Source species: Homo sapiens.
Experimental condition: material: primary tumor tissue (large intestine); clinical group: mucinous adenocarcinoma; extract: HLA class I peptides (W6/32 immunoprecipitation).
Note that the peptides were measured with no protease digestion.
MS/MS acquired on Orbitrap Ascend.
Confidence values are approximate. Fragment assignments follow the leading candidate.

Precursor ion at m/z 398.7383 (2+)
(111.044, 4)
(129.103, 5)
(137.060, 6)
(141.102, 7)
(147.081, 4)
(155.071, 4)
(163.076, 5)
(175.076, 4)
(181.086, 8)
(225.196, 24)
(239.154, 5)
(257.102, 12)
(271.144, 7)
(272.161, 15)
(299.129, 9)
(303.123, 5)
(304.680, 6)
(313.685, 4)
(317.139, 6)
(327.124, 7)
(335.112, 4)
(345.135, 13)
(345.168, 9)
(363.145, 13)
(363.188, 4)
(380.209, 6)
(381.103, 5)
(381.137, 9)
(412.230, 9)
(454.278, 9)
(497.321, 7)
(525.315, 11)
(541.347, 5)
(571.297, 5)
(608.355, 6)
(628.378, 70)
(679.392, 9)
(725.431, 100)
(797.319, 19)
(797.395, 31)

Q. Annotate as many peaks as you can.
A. 141.10 a2, 272.16 y3, 412.23 b4, 454.28 int(PSRI), 497.32 a5, 525.32 b5, 541.35 y5, 608.36 int(PSRIPG), 628.38 y6, 679.39 b7, 725.43 y7

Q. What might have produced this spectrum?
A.
1) APSRIPGV: 0.99

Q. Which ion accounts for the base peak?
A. Peak m/z 725.431 -> y7: the last 7 residues (PSRIPGV), charge 1+.

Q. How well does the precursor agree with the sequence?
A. Expected m/z 398.7374; deviation +2.2 ppm.

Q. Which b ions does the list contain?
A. b4, b5 and b7.

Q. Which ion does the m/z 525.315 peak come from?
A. At m/z 525.315 the ion is b5, which denotes the first 5 residues (APSRI), charge 1+.